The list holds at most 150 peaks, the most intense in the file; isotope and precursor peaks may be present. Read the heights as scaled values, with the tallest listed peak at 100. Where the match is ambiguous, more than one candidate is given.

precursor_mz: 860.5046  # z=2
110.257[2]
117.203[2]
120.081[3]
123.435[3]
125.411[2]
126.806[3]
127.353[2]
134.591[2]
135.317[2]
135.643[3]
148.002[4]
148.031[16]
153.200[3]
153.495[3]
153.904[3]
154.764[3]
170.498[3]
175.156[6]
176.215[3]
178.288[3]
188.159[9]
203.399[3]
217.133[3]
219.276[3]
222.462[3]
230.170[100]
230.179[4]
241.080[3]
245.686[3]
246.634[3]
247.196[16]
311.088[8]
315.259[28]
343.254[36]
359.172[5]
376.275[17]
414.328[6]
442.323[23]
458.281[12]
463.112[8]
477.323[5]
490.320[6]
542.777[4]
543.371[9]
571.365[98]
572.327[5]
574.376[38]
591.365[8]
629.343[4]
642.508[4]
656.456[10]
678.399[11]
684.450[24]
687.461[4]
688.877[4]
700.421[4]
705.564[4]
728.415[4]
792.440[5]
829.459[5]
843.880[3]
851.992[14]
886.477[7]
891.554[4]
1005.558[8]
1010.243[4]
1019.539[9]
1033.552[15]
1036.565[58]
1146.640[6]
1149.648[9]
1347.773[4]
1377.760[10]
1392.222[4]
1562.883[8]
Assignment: (+229.16)-LDNGVTGFIPTK(+229.16)
Confidence: 0.99
Precursor mass error: -1.5 ppm | Intensity explained: 42% | Bonds covered: 11 of 11 | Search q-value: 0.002 | Precursor neutral mass: 1718.995 Da | Order taken from the database: none
Assignments:
m/z 376.275: y1+
m/z 477.323: y2+
m/z 574.376: y3+
m/z 687.461: y4+
m/z 891.554: y6+
m/z 1377.760: y11+
m/z 343.254: b1+
m/z 458.281: b2+
m/z 572.327: b3+
m/z 629.343: b4+
m/z 728.415: b5+
m/z 829.459: b6+
m/z 886.477: b7+
m/z 1033.552: b8+
m/z 1146.640: b9+
m/z 315.259: a1+
m/z 700.421: a5+
m/z 1005.558: a8+
m/z 851.992: precursor-NH3++
m/z 120.081: immonium F
m/z 230.170: tag ion

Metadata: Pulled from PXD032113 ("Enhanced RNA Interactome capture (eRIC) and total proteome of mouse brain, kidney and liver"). Taxonomy: Mus musculus. Experimental condition: strain: C57BL/6J; genotype: wild type. Proteolytic enzyme: trypsin. The mass spectrometer used for acquisition was Orbitrap Fusion Lumos.